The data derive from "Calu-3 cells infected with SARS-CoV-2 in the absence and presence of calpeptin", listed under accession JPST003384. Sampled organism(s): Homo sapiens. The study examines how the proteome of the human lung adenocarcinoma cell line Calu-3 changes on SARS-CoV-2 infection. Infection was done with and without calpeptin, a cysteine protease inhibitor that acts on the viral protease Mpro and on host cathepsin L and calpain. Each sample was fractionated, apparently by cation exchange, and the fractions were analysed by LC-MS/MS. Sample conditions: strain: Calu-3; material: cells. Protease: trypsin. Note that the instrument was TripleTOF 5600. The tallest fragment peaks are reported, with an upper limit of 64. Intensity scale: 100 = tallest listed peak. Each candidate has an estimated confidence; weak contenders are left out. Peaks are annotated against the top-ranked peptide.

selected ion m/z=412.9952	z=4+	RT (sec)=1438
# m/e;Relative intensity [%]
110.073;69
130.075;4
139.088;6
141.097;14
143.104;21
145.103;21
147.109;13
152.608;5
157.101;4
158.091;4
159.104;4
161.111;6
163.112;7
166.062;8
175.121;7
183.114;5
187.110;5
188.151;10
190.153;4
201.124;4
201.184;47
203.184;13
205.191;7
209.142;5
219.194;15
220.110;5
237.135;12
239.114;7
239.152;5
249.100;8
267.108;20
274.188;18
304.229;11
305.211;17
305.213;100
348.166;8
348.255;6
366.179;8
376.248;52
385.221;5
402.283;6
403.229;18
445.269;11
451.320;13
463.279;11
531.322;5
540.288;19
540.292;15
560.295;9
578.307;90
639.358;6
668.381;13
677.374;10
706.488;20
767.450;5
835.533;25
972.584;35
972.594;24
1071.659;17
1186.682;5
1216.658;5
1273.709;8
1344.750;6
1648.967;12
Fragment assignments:
| m/z | ion |
|---|---|
| 451.320 | y1 |
| 706.488 | y3 |
| 835.533 | y4 |
| 972.584 | y5 |
| 1071.659 | y6 |
| 1186.682 | y7 |
| 1273.709 | y8 |
| 376.248 | b1 |
| 463.279 | b2 |
| 578.307 | b3 |
| 677.374 | b4 |
| 445.269 | b2-H2O |
| 560.295 | b3-H2O |
| 348.255 | a1 |
| 385.221 | int. EVR |
| 110.073 | imm. H |
| 305.211 | whole tag |
Best hit: (+304.21)-ASDVHEVRK(+304.21), confident, 99%
Modifications: an iTRAQ 8-plex tag on the N-terminus and an iTRAQ 8-plex tag on K9 | Monoisotopic mass: 1647.9518 Da | Matched intensity: 41% | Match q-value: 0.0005 | Protein: Pyruvate kinase PKM (PKM, P14618) | Neutral mass: 1647.952 Da